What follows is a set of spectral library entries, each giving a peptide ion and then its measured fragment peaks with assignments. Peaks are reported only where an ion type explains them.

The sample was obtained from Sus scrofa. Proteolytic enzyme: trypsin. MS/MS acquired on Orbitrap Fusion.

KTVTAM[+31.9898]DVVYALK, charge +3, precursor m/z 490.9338
129.102|116 y1-H2O
130.086|46 y1-NH3
136.075|81 Imm-Y
145.097|26 internal-TA-CO
147.112|121 y1
157.133|16 internal-AL-CO
171.149|19 internal-VV-CO
173.092|24 internal-TA
173.128|27 internal-TV-CO
185.128|16 internal-AL
187.107|87 internal-DV-CO
199.144|13 internal-VV
201.123|20 internal-TV
207.080|22 internal-AM[+31.9898]-CO
207.113|26 internal-YA-CO
212.140|16 b2-H2O
215.102|19 internal-DV
230.150|23 b2
235.075|41 internal-AM[+31.9898]
235.107|70 internal-YA
235.144|55 internal-VY-CO
242.186|29 y2-H2O
247.652|26 y4(2+)
251.069|25 internal-M[+31.9898]D-CO
260.197|198 y2
263.139|87 internal-VY
279.064|125 internal-M[+31.9898]D
297.187|35 y5(2+)
311.209|30 b3-H2O
314.172|27 internal-DVV
323.666|12 b6-H2O(2+)
329.219|94 b3
331.234|238 y3
332.670|36 b6(2+)
334.177|235 internal-VYA
336.122|27 internal-TAM[+31.9898]
348.191|23 internal-YAL
350.102|67 internal-AM[+31.9898]D
378.134|20 internal-M[+31.9898]DV
390.184|50 b7(2+)
412.256|84 b4-H2O
430.267|76 b4
433.247|20 internal-VVYA
435.192|13 internal-VTAM[+31.9898]
447.260|32 internal-VYAL
451.150|117 internal-TAM[+31.9898]D
473.309|23 a5
483.293|97 b5-H2O
494.298|648 y4
501.304|311 b5
593.367|999 y5
646.323|33 b6-H2O
664.334|143 b6
692.435|154 y6
761.354|50 b7-H2O
779.362|945 b7
807.462|228 y7
850.433|30 a8
860.419|46 b8-H2O
878.429|259 b8
959.480|12 b9-H2O
970.490|74 y8
977.496|47 b9
1041.529|13 y9
Certainty: 0.90

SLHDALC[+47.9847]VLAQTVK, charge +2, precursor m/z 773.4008
130.087|58 y1-NH3
147.113|130 y1
173.128|32 a2
230.113|18 internal-QT
246.182|108 y2
253.093|48 internal-HD
283.141|31 internal-AQT-H2O
301.149|21 internal-AQT
320.172|28 b3-H2O
324.131|26 internal-HDA
338.182|105 b3
347.229|394 y3
437.214|67 internal-LHDA
453.210|144 b4
457.278|114 y4-H2O
458.263|116 y4-NH3
475.288|492 y4
496.249|38 a5
506.241|51 b5-H2O
524.246|291 b5
528.314|28 y5-H2O
529.299|65 y5-NH3
546.325|837 y5
609.333|59 a6
619.318|55 b6-H2O
637.330|519 b6
641.398|35 y6-H2O
642.386|26 y6-NH3
659.409|999 y6
758.474|300 y7
764.881|32 precursor-NH3(2+)
788.326|187 b7
859.396|68 a8
869.382|102 b8-H2O
887.388|295 b8
909.468|82 y8
982.461|29 b9-H2O
1000.472|115 b9
1071.512|75 b10
1199.584|29 b11
Certainty: 0.90